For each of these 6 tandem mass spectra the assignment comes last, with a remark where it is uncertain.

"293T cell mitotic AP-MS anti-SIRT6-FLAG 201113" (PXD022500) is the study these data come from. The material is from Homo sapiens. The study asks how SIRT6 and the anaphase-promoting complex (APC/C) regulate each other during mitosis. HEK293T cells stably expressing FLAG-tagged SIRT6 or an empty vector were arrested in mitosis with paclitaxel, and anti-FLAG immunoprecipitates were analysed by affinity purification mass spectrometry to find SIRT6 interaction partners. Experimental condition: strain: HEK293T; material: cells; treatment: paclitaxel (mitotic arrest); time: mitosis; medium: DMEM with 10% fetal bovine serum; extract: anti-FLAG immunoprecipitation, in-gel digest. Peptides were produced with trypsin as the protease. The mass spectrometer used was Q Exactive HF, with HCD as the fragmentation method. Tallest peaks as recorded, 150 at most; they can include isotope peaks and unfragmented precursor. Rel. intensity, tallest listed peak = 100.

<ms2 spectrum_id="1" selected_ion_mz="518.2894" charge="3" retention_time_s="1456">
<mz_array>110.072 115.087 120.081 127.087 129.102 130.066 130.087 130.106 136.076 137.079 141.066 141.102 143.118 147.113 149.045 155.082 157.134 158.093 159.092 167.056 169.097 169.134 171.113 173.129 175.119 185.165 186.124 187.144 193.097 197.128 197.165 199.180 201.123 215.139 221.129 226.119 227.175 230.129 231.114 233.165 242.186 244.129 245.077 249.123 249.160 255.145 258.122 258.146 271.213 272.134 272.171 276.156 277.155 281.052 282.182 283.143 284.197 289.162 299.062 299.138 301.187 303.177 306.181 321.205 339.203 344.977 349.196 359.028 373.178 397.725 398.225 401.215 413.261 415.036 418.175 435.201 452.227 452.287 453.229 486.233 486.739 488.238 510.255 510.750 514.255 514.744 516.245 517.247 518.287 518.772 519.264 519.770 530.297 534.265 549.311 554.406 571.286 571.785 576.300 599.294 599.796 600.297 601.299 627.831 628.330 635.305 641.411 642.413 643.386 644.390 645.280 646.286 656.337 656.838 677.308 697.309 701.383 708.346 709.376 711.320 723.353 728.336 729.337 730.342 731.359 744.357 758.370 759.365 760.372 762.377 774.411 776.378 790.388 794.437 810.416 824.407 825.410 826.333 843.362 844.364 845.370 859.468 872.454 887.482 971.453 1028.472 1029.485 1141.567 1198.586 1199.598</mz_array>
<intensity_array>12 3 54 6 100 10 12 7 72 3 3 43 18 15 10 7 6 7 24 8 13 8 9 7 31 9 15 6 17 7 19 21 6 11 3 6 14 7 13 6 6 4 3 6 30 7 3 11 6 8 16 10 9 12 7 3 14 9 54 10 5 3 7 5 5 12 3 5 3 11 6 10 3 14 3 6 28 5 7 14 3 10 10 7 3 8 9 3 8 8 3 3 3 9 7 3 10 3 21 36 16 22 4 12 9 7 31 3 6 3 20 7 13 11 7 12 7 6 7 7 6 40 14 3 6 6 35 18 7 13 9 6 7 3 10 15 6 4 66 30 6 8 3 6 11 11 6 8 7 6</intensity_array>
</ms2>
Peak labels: 175.119 is y1, 289.162 is y2, 452.227 is y3, 599.294 is y4, 728.336 is y5, 843.362 is y6, 971.453 is y7, 486.233 is y7^2+, 1141.567 is y9, 571.286 is y9^2+, 627.831 is y10^2+, 186.124 is b1, 413.261 is b7^2+, 158.093 is y1-NH3, 272.134 is y2-NH3, 435.201 is y3-NH3, 826.333 is y6-NH3, 534.265 is y8-NH3^2+, 282.182 is b2-NH3, 141.102 is b2-H2O^2+, 452.287 is b4-NH3, 271.213 is a2, 518.287 is p^3+, 284.197 is IIG internal, 120.081 is F immonium, 136.076 is Y immonium, 137.079 is Y immonium 13C, 453.229 is y3 13C, 486.739 is y7^2+ 13C, 571.785 is y9^2+ 13C, 600.297 is y4 13C, 601.299 is y4 13C2, 628.330 is y10^2+ 13C, 729.337 is y5 13C, 730.342 is y5 13C2, 844.364 is y6 13C, 845.370 is y6 13C2
Best match: [Carbamidomethyl]-KIIGLKDEFYNR
Estimated probability: 60%
Other candidates: K[Carbamidomethyl]IIGLKDEFYNR (confidence 10%)
Too few site-determining ions to place the modification firmly.

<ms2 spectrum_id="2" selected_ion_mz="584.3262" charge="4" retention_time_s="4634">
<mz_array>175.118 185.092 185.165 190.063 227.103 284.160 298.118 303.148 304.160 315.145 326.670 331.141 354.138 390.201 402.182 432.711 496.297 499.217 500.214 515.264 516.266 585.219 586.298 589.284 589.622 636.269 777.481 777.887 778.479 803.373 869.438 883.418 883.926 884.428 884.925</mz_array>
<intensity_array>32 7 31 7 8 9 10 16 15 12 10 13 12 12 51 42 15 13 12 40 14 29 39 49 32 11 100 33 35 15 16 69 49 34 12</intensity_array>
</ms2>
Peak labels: 175.118 is y1, 496.297 is y4, 777.481 is y7, 331.141 is b2, 402.182 is b3, 515.264 is b4, 586.298 is b5, 190.063 is a1, 303.148 is a2, 516.266 is b4 13C, 778.479 is y7 13C
Best match: [Carbamidomethyl]-C[Carbamidomethyl]IALAQLLVEQNFPAIAIHR
Estimated probability: 40%

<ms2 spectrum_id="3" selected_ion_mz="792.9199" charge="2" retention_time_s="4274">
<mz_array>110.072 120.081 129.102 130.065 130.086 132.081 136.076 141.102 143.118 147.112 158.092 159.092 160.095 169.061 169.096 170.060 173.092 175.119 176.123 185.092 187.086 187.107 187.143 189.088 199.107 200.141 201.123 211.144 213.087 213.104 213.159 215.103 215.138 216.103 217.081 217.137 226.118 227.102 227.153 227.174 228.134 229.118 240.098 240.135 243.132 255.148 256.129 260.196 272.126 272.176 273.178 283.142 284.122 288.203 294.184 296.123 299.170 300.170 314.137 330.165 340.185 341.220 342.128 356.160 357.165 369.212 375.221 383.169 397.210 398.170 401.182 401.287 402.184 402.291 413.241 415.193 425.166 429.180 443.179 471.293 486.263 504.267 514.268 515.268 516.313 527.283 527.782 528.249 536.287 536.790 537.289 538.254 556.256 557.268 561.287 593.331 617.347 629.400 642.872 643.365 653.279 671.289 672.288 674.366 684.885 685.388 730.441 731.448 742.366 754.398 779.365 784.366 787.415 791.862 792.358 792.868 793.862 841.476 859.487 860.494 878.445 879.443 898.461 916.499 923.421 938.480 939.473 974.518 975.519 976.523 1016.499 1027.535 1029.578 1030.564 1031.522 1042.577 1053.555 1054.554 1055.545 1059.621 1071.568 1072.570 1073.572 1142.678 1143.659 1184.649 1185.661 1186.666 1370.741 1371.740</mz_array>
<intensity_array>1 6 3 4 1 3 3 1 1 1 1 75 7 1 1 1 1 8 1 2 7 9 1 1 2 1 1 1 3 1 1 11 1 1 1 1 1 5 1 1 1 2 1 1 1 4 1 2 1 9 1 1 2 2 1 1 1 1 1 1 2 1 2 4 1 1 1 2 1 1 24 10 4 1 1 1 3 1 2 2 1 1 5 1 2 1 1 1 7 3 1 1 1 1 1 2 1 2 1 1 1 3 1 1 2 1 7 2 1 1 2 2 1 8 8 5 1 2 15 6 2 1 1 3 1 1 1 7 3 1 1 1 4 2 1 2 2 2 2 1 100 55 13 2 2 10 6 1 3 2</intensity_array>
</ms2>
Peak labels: 147.112 is y1, 260.196 is y2, 375.221 is y3, 504.267 is y4, 617.347 is y5, 730.441 is y6, 916.499 is y7, 1029.578 is y8, 1142.678 is y9, 684.885 is y11^2+, 217.081 is b2, 314.137 is b3, 443.179 is b4, 556.256 is b5, 129.102 is y1-H2O, 130.086 is y1-NH3, 486.263 is y4-H2O, 296.123 is b3-H2O, 425.166 is b4-H2O, 538.254 is b5-H2O, 189.088 is a2, 685.388 is y11^2+ 13C, 731.448 is y6 13C
Best match: ESPELLE[Carbamidomethyl]LIEDLK
Estimated probability: 25%

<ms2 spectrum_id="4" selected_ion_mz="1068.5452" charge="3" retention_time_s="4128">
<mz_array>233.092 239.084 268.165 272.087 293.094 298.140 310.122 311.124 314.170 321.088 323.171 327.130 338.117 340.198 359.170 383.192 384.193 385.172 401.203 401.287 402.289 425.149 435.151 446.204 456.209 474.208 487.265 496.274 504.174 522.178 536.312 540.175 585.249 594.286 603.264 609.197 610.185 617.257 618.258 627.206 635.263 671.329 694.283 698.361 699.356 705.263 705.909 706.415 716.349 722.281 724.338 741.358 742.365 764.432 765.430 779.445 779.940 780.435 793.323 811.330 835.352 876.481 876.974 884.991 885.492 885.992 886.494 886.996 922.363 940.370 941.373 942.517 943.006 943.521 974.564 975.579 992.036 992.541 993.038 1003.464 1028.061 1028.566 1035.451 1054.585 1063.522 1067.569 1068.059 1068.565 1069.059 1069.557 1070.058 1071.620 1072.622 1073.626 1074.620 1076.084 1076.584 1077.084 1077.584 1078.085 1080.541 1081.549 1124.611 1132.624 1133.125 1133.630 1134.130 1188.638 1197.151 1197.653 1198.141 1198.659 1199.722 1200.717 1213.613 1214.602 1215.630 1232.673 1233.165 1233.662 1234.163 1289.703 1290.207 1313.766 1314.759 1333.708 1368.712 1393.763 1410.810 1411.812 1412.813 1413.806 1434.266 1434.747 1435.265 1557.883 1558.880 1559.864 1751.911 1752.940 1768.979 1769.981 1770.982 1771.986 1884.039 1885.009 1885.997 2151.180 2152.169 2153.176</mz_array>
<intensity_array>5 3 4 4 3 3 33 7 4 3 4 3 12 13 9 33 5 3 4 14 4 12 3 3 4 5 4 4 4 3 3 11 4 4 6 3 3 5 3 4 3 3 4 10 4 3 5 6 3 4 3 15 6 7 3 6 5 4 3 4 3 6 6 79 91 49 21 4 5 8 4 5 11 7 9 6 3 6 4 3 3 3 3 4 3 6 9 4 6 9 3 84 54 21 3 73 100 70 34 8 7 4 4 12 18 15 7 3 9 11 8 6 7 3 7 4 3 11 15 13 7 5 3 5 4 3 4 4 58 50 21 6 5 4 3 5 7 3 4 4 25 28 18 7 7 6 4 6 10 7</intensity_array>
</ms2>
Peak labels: 401.287 is y3, 764.432 is y6, 974.564 is y8, 1071.620 is y9, 536.312 is y9^2+, 1199.722 is y10, 1313.766 is y11, 1410.810 is y12, 705.909 is y12^2+, 1557.883 is y13, 779.445 is y13^2+, 1768.979 is y15, 884.991 is y15^2+, 942.517 is y16^2+, 992.036 is y17^2+, 2151.180 is y19, 1076.084 is y19^2+, 1132.624 is y20^2+, 1197.151 is y21^2+, 1232.673 is y22^2+, 338.117 is b2, 425.149 is b3, 540.175 is b4, 627.206 is b5, 811.330 is b7, 940.370 is b8, 1054.585 is y9-NH3, 876.481 is y15-NH3^2+, 1188.638 is y21-NH3^2+, 609.197 is b5-H2O, 722.281 is b6-H2O, 793.323 is b7-H2O, 922.363 is b8-H2O, 1035.451 is b9-H2O, 310.122 is a2, 268.165 is PAV internal, 314.170 is LAE internal, 327.130 is DPN internal, 340.198 is PNK internal, 359.170 is PNF internal, 383.192 is PAVD internal, 401.203 is SLAE internal, 487.265 is FPNK internal, 594.286 is PAVDPN internal, 698.361 is PNFPNK internal, 311.124 is a2 13C, 384.193 is PAVD internal 13C, 402.289 is y3 13C, 706.415 is y12^2+ 13C, 765.430 is y6 13C, 876.974 is y15-NH3^2+ 13C, 885.492 is y15^2+ 13C, 885.992 is y15^2+ 13C2, 886.494 is y15^2+ 13C3, 941.373 is b8 13C, 992.541 is y17^2+ 13C, 993.038 is y17^2+ 13C2, 1072.622 is y9 13C, 1073.626 is y9 13C2, 1076.584 is y19^2+ 13C, 1077.084 is y19^2+ 13C2, 1077.584 is y19^2+ 13C3, 1133.125 is y20^2+ 13C, 1133.630 is y20^2+ 13C2, 1134.130 is y20^2+ 13C3, 1197.653 is y21^2+ 13C, 1200.717 is y10 13C, 1233.165 is y22^2+ 13C, 1233.662 is y22^2+ 13C2, 1234.163 is y22^2+ 13C3, 1314.759 is y11 13C, 1411.812 is y12 13C, 1412.813 is y12 13C2, 1413.806 is y12 13C3, 1558.880 is y13 13C, 1769.981 is y15 13C, 1770.982 is y15 13C2, 1771.986 is y15 13C3, 2152.169 is y19 13C, 2153.176 is y19 13C2
Best match: C[Propionamide]YSDSLAEIPAVDPNFPNKPPLTFDIIR
Estimated probability: 75%

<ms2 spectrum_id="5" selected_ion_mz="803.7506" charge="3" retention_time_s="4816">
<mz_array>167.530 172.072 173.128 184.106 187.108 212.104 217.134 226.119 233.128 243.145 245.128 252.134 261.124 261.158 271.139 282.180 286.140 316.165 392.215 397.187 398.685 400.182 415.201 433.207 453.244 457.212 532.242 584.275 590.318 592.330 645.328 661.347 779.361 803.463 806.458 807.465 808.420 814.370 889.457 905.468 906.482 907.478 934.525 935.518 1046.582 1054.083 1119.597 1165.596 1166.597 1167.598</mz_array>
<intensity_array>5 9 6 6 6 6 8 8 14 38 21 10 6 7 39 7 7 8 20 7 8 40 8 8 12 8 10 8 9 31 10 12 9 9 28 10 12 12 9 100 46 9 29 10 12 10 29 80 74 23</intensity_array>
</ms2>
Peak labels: 261.158 is y2, 590.318 is y5, 661.347 is y6, 808.420 is y7, 905.468 is y8, 453.244 is y8^2+, 1165.596 is y10, 1119.597 is y20^2+, 172.072 is b1, 271.139 is b2, 400.182 is b3, 814.370 is b7-H2O, 243.145 is a2, 187.108 is SV internal, 217.134 is PF-CO internal, 233.128 is PY-CO internal, 245.128 is PF internal, 261.124 is PY internal, 316.165 is PFA internal, 433.207 is PFTS internal, 532.242 is PFASE internal, 645.328 is PFASEI internal, 1166.597 is y10 13C, 1167.598 is y10 13C2
Best match: [Carbamidomethyl]-NVEPFTSVLSLPYPFASEINK
Estimated probability: 40%

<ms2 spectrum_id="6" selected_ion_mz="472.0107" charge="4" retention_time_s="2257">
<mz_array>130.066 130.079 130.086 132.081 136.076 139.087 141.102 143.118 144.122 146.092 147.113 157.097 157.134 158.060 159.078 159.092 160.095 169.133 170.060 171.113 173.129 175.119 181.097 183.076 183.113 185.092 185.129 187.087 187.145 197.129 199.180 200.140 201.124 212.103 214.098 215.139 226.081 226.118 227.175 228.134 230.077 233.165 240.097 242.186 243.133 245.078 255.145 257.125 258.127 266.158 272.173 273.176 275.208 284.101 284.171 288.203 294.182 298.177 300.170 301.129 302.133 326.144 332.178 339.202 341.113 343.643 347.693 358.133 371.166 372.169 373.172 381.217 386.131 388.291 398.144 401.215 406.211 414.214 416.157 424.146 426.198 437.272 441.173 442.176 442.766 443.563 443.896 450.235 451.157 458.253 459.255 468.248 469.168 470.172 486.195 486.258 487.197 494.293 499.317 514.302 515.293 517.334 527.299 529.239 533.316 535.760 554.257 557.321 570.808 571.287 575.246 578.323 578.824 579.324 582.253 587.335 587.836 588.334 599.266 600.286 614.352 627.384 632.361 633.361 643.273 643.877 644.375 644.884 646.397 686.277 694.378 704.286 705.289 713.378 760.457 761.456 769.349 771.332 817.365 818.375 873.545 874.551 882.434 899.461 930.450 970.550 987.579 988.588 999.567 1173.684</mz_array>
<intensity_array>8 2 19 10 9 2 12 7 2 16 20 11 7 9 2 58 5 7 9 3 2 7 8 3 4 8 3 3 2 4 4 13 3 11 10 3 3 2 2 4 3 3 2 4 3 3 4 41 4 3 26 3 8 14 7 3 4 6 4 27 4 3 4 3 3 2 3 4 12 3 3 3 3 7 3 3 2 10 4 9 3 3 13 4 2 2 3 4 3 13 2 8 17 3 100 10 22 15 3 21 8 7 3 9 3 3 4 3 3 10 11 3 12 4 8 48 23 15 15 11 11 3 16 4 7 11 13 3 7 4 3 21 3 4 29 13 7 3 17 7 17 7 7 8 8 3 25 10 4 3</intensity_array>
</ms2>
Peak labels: 147.113 is y1, 275.208 is y2, 388.291 is y3, 517.334 is y4, 632.361 is y5, 760.457 is y6, 873.545 is y7, 437.272 is y7^2+, 987.579 is y8, 494.293 is y8^2+, 587.335 is y9^2+, 643.877 is y10^2+, 257.125 is b2, 371.166 is b3, 486.195 is b4, 130.086 is y1-NH3, 614.352 is y5-H2O, 970.550 is y8-NH3, 578.824 is y9-NH3^2+, 240.097 is b2-NH3, 469.168 is b4-NH3, 582.253 is b5-NH3, 199.180 is LI-CO internal, 200.140 is NI-CO internal, 215.139 is EL-CO internal, 227.175 is LI internal, 228.134 is NI internal, 230.077 is ND internal, 242.186 is IK internal, 243.133 is EL internal, 245.078 is DE internal, 300.170 is IW internal, 301.129 is WN internal, 358.133 is QND internal, 373.172 is KDE internal, 414.214 is IWN internal, 486.258 is IKDE internal, 527.299 is LIWN internal, 159.092 is W immonium, 160.095 is W immonium 13C, 258.127 is b2 13C, 302.133 is WN internal 13C, 372.169 is b3 13C, 470.172 is b4-NH3 13C, 487.197 is b4 13C, 579.324 is y9-NH3^2+ 13C, 587.836 is y9^2+ 13C, 588.334 is y9^2+ 13C2, 633.361 is y5 13C, 644.375 is y10^2+ 13C, 761.456 is y6 13C, 874.551 is y7 13C, 988.588 is y8 13C
Best match: [Carbamidomethyl]-AQNDLIWNIKDELKK
Estimated probability: 75%